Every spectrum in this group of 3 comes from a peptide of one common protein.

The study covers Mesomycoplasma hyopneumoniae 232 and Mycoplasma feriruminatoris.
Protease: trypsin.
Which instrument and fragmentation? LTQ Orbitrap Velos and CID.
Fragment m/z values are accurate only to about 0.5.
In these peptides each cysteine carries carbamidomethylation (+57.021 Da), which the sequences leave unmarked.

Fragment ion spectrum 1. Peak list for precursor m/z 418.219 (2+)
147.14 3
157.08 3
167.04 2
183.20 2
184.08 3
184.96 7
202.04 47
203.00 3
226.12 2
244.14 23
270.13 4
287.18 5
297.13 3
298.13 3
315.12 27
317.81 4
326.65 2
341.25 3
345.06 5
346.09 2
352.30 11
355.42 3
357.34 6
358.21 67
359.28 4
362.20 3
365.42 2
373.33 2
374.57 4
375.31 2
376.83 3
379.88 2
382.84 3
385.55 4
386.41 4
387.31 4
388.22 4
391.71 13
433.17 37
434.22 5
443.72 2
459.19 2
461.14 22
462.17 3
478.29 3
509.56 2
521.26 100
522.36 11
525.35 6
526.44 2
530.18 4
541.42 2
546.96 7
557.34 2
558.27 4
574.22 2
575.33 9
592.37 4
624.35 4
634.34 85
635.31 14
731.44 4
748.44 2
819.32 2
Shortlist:
- SNLYNPK - confident, 99%
Assignments:
- 521.26: y4
- 634.34: y5
- 358.21: y3
- 202.04: b2
- 315.12: b3
- 244.14: y2
- 461.14: b4-NH3
- 635.31: y5 13C
- 522.36: y4 13C
- 575.33: b5-NH3
- 184.96: b2-NH3
- 287.18: a3
- 592.37: b5
- 359.28: y3 13C
- 731.44: y6-NH3
- 478.29: b4
- 298.13: b3-NH3
- 462.17: b4-NH3 13C
- 341.25: y3-NH3
- 147.14: y1
- 297.13: b3-H2O
- 184.08: b2-H2O
- 226.12: y2-H2O
- 574.22: b5-H2O

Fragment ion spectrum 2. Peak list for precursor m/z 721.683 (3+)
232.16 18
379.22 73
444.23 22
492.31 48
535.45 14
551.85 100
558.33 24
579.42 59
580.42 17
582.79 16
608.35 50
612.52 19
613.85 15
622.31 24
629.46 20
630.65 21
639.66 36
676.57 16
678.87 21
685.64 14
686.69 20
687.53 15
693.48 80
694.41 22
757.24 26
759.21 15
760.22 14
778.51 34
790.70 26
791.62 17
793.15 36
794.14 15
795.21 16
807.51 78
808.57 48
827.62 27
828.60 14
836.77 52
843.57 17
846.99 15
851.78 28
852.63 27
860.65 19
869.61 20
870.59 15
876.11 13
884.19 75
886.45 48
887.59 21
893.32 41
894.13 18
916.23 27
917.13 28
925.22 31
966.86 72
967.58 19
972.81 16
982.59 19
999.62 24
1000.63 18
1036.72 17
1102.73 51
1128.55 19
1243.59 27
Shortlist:
- SNIENAQEIEDLNNSLFGR - confident, 99%
Assignments:
- 693.48: y6
- 807.51: y7
- 884.19: b16-H2O++
- 379.22: y3
- 966.86: b17++
- 579.42: y5
- 836.77: b15++
- 808.57: y7 13C
- 492.31: y4
- 886.45: b8
- 893.32: b16++
- 639.66: y11++
- 793.15: b14++
- 925.22: y16++
- 827.62: b15-H2O++
- 1243.59: b11
- 999.62: b9
- 622.31: b11++
- 558.33: b5
- 694.41: y6 13C
- 444.23: b4
- 678.87: b12++
- 887.59: b8 13C
- 629.46: b6
- 860.65: y15++
- 1128.55: b10
- 1000.63: b9 13C
- 232.16: y2
- 580.42: y5 13C
- 582.79: y10++

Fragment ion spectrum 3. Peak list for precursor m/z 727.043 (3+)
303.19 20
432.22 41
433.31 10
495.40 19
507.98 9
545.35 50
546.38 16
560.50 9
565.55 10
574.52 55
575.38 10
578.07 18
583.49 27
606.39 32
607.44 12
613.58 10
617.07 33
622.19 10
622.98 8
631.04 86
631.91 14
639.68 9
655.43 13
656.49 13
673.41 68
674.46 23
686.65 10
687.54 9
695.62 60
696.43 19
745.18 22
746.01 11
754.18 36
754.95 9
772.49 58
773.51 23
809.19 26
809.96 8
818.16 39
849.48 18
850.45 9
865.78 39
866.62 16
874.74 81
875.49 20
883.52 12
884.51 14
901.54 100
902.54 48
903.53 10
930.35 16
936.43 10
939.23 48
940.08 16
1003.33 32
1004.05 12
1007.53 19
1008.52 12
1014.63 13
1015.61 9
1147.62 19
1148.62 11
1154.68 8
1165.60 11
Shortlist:
- HQNLINESAGTIEVQLEQR - confident, 99%
Assignments:
- 901.54: y7
- 631.04: b12-H2O++
- 874.74: b16++
- 673.41: y5
- 695.62: b13-H2O++
- 772.49: y6
- 574.52: b11-H2O++
- 545.35: y4
- 939.23: b17++
- 902.54: y7 13C
- 432.22: y3
- 818.16: b15++
- 754.18: b14++
- 606.39: b5
- 1003.33: b18++
- 583.49: b11++
- 773.51: y6 13C
- 674.46: y5 13C
- 303.19: y2
- 1007.53: b9
- 495.40: b9-H2O++
- 1147.62: b11-H2O
- 849.48: b7
- 546.38: y4 13C
- 884.51: y7-NH3
- 1014.63: y8
- 655.43: y5-H2O
- 607.44: b5 13C
- 1008.52: b9 13C
- 883.52: y7-H2O
- 1148.62: b11-H2O 13C
- 1165.60: b11
- 936.43: b8
- 433.31: y3 13C
- 507.98: y8++
- 850.45: b7 13C
- 1015.61: y8 13C
- 1154.68: y10-H2O

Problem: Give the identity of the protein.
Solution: LemA family protein (mhp347, Q600V7, Mesomycoplasma hyopneumoniae).

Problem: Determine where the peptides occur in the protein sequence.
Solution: SNLYNPK (2-8), HQNLINESAGTIEVQLEQR (62-80), SNIENAQEIEDLNNSLFGR (113-131).

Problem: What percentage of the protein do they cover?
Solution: 21%, that is 45 of 215 residues.